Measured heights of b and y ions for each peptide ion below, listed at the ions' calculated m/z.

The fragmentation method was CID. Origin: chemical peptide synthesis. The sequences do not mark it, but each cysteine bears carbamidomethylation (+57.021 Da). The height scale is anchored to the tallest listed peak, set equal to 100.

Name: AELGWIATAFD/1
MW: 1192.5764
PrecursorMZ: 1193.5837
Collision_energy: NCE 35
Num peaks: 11
524.2351 1 y5
557.2719 5 b5
637.3192 7 y6
670.3559 20 b6
741.3930 27 b7
823.3985 3 y7
842.4407 32 b8
880.4199 3 y8
913.4778 100 b9
993.5040 7 y9
1060.5463 78 b10

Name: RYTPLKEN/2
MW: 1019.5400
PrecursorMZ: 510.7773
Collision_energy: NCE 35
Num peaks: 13
262.1034 5 y2
320.1717 3 b2
380.2292 5 b6++
390.1983 14 y3
421.2194 20 b3
444.7505 100 b7++
503.2824 3 y4
600.3351 9 y5
631.3562 64 b5
701.3828 2 y6
759.4512 59 b6
864.4462 2 y7
888.4938 3 b7

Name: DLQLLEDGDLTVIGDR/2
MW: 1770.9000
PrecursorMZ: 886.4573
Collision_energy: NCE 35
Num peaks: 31
290.1459 4 y2
347.1674 53 y3
357.1768 25 b3
444.7429 1 y8++
460.2514 100 y4
470.2609 27 b4
473.2536 3 y9++
530.7671 5 y10++
559.3198 59 y5
583.3450 42 b5
595.2884 4 y11++
651.8304 6 y12++
660.3675 77 y6
708.3724 9 y13++
712.3876 39 b6
772.4017 38 y14++
773.4516 42 y7
827.4146 21 b7
828.9438 19 y15++
945.5000 55 y9
999.4630 16 b9
1060.5270 70 y10
1112.5470 50 b10
1189.5696 84 y11
1213.5947 32 b11
1302.6536 36 y12
1312.6631 28 b12
1415.7377 18 y13
1425.7472 49 b13
1482.7687 7 b14
1597.7955 4 b15

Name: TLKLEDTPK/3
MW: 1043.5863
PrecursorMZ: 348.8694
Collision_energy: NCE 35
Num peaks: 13
147.1128 2 y1
215.1390 8 b2
244.1656 4 y2
293.1840 2 b5++
343.2340 3 b3
401.2213 2 b7++
415.7346 100 y7++
449.7477 1 b8++
456.3181 2 b4
460.2402 6 y4
472.2766 83 y8++
589.2828 2 y5
702.3668 4 y6

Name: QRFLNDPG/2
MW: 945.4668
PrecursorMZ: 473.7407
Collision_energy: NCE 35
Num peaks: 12
173.0921 82 y2
285.1670 11 b2
288.1190 21 y3
387.6983 7 b6++
402.1619 5 y4
432.2354 2 b3
436.2247 12 b7++
515.2460 1 y5
545.3195 10 b4
659.3624 21 b5
662.3144 13 y6
774.3893 100 b6

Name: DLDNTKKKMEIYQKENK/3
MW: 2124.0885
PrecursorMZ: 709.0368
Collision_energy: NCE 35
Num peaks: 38
229.1183 6 b2
261.1557 18 y2
344.1452 6 b3
390.1983 6 y3
405.2112 4 y6++
458.1881 1 b4
461.7533 10 y7++
472.2640 15 b8++
518.2933 11 y4
526.2745 4 y8++
537.7842 15 b9++
559.2358 14 b5
591.7948 15 y9++
602.3055 36 b10++
646.3519 22 y5
655.8423 22 y10++
658.8476 100 b11++
687.3308 21 b6
719.8898 11 y11++
740.3792 31 b12++
783.9373 19 y12++
804.4085 22 b13++
809.4152 53 y6
815.4258 10 b7
834.4611 19 y13++
868.4560 28 b14++
891.4825 35 y14++
922.4993 28 y7
932.9773 85 b15++
943.5208 8 b8
948.9960 65 y15++
989.9988 72 b16++
1051.5419 15 y8
1074.5612 6 b9
1182.5823 8 y9
1203.6038 6 b10
1310.6772 3 y10
1316.6879 3 b11

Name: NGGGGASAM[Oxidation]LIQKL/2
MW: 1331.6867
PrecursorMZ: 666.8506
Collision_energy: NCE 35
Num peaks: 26
229.0931 3 b3
260.1969 36 y2
286.1146 2 b4
343.1360 3 b5
388.2554 42 y3
414.1732 6 b6
416.7517 3 y7++
460.2677 2 y8++
501.3395 41 y4
524.2970 2 y10++
552.8077 4 y11++
572.2423 11 b8
581.3184 13 y12++
601.3033 57 b13++
609.8292 16 y13++
614.4236 30 y5
719.2777 10 b9
761.4590 19 y6
832.3618 56 b10
919.5281 61 y8
945.4459 85 b11
990.5652 13 y9
1047.5867 9 y10
1073.5044 100 b12
1104.6082 4 y11
1201.5994 2 b13

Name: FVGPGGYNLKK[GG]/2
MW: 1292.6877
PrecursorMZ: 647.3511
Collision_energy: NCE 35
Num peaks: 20
247.1441 3 b2
261.1557 7 y1
304.1656 2 b3
389.2507 5 y2
390.2242 1 y5++
458.2398 1 b5
495.7720 30 y8++
502.3347 3 y3
515.2612 3 b6
524.2827 100 y9++
573.8170 6 y10++
616.3777 6 y4
678.3246 1 b7
779.4410 4 y5
836.4625 4 y6
893.4839 3 y7
905.4516 2 b9
990.5367 5 y8
1033.5465 5 b10
1047.5582 13 y9

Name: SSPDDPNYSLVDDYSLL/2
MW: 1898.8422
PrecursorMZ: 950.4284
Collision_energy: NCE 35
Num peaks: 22
332.2180 1 y3
495.2813 1 y4
502.1780 12 b5
599.2308 1 b6
610.3083 1 y5
713.2737 4 b7
725.3352 12 y6
824.4036 19 y7
876.3370 100 b8
937.4877 9 y8
963.3690 4 b9
1024.5198 44 y9
1076.4531 15 b10
1175.5215 39 b11
1187.5830 4 y10
1290.5485 4 b12
1301.6260 1 y11
1398.6787 19 y12
1405.5754 5 b13
1568.6387 7 b14
1655.6708 8 b15
1768.7548 1 b16

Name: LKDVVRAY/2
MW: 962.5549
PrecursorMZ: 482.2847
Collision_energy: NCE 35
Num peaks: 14
182.0812 2 y1
242.1863 18 b2
253.1183 1 y2
357.2133 9 b3
391.7478 8 b7++
409.2194 6 y3
425.7427 25 y7++
456.2816 6 b4
508.2878 16 y4
555.3501 3 b5
607.3562 17 y5
711.4512 3 b6
722.3832 100 y6
782.4883 2 b7